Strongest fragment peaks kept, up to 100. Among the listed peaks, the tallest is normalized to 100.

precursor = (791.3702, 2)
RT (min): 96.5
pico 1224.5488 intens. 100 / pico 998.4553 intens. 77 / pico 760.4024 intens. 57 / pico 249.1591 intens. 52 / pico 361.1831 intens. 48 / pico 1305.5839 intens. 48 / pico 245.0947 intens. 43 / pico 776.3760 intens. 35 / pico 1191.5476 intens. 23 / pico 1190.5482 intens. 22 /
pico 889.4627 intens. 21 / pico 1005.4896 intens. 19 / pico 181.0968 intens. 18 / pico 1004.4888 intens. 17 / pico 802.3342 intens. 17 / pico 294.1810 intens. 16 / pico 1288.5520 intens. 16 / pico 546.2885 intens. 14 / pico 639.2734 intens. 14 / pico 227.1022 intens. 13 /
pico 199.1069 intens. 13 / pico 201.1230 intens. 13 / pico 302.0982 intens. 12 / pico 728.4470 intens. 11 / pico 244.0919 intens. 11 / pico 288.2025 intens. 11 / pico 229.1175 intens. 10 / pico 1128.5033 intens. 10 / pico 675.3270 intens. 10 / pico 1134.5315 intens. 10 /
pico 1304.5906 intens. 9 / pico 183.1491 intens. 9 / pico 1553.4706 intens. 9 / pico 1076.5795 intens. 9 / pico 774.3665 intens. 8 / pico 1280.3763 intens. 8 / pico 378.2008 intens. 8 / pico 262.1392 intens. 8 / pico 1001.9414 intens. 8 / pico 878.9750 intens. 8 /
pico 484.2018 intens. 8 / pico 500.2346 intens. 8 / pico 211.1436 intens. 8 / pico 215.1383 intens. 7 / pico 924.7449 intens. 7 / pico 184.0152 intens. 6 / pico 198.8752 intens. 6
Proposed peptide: LPM[Oxidation]PEPVYYDGER
Posterior probability: 0.98
Formula: C71H104N16O23S
Bond coverage: 6 of 12
Precursor neutral mass: 1580.726 Da
Residues the ladder does not order: L1-P2, P4-E5, P6-V7, Y9-D10, G11-R13
Ion assignments: 183.1491 a2, 211.1436 b2, 294.1810 b3-CH4SO, 302.0982 int DGE, 361.1831 y3, 639.2734 y5, 802.3342 y6, 998.4553 y8, 1224.5488 y10

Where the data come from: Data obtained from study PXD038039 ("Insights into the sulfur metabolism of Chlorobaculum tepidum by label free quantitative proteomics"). Species: Chlorobaculum tepidum TLS. Sample details: material: whole cell lysate; time: 20 hours post incubation. Proteolysis: trypsin. Fragmentation method: HCD.